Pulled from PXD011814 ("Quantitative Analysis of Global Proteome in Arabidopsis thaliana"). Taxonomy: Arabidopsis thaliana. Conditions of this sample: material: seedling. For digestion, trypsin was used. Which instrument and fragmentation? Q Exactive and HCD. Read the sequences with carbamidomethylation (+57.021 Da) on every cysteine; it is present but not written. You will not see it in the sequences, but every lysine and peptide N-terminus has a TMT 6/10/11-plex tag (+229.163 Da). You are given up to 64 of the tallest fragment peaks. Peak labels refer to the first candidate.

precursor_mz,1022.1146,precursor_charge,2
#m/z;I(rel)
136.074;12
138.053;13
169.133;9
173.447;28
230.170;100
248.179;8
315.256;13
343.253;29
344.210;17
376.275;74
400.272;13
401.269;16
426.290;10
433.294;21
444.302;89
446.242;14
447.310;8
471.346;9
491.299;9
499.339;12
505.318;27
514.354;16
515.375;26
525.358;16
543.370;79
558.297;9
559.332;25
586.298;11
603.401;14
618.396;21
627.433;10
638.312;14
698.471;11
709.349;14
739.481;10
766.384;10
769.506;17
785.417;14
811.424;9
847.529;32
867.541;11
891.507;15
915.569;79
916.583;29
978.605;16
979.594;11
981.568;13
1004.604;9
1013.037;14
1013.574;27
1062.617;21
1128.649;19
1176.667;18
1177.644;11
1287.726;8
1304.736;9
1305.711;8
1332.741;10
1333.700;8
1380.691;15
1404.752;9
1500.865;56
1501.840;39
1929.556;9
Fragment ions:
ion	m/z
y1 +K	376.275
y2 +E	505.318
y3 +L	618.396
y6 +PSL	915.569
y8 +NF	1176.667
y9 +Q	1304.736
y11 +PV	1500.865
b1 +L	343.253
b2 +T	444.302
b3 +V	543.370
b5 +PV	739.481
b6 +Q	867.541
b8 +NF	1128.649
y9-NH3	1287.726
b2-H2O	426.290
b3-H2O	525.358
a1	315.256
a3	515.375
PVQNF internal	586.298
cleaved tag	230.170
Rank 1: LTVPVQNFPSLLEK, probability 99%
Mods: only the fixed ones
Calculated mass: 2042.2182 Da
Error: -1.7 ppm
Share of listed intensity explained: 52%
Cleavages seen: 9 of 13
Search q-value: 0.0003
Observed mass: 2042.215 Da
Order not fixed by the main ion series: P4-V5, N7-F8, P9-L11